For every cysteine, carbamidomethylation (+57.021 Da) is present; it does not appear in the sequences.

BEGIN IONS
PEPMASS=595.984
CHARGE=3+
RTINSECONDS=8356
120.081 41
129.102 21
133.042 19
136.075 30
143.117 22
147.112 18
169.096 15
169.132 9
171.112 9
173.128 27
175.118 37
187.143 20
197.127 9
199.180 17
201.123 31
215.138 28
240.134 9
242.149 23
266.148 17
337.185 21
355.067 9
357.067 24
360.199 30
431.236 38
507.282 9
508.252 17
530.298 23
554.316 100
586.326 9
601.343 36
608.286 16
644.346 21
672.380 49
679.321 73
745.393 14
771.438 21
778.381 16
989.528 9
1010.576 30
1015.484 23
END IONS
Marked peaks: 133.042 [a1] | 143.117 [internal VA-CO] | 169.096 [internal AP] | 169.132 [internal PV-CO] | 171.112 [internal VA] | 175.118 [y1] | 197.127 [internal PV] | 240.134 [internal PAA] | 242.149 [internal AAV] | 266.148 [internal APP] | 337.185 [internal APPA] | 360.199 [y4] | 431.236 [y5] | 530.298 [y6] | 554.316 [y13(2+)] | 601.343 [y7] | 608.286 [b6] | 672.380 [y8] | 679.321 [b7] | 771.438 [y9] | 1010.576 [y12]
Best candidate: CGPPPVAPPAAVAAVAGGAR
Match confidence: 0.99
Elemental formula: C78H128N24O22S | Cleavages seen: 10 of 19 | From protein: Insulin-like growth factor-binding protein 2 (IGFBP2, P18065) | Taxon: Homo sapiens | Observed mass: 1784.930 Da

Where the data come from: The sample material stems from Homo sapiens. Dissociation method: HCD.